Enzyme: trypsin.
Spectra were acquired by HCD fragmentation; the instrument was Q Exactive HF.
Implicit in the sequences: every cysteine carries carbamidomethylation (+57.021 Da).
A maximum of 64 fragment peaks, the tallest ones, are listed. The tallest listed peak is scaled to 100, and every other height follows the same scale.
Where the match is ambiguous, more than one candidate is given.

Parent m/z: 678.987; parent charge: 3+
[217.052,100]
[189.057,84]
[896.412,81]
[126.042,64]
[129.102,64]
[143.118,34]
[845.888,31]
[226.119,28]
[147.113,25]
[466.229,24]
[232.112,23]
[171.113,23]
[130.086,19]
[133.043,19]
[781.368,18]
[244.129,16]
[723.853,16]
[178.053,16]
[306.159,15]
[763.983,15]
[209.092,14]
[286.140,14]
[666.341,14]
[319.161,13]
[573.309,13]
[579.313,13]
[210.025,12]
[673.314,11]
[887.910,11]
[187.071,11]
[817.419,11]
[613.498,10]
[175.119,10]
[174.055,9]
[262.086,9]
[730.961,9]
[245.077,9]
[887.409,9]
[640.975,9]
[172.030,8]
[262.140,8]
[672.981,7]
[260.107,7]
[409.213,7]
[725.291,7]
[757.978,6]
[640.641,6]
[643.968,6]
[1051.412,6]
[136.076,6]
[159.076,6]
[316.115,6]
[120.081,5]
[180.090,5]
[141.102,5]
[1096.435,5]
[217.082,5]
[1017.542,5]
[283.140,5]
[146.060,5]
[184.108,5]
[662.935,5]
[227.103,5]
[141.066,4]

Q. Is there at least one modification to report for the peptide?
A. No modification to report.

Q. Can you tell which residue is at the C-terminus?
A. Arginine, symbol R.

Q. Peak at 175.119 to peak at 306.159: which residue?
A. The step is 131.040; methionine (M) has residue mass 131.040 and matches it.

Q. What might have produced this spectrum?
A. DKTEDDADREAQLLEMR (99%)

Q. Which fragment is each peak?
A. y1 +R at 175.119, y2 +M at 306.159, y9++ at 573.309, y11++ +AD at 666.341, y12++ +D at 723.853, y13++ +D at 781.368, y14++ +E at 845.888, y15++ +T at 896.412, y16+++ +K at 640.641, b2 +DK at 244.129, y15-H2O++ at 887.409, b2-H2O at 226.119, b2-NH3 at 227.103, prec-H2O+++ at 672.981, prec-NH3+++ at 673.314, y16+++ isotope at 640.975, y15-H2O++ isotope at 887.910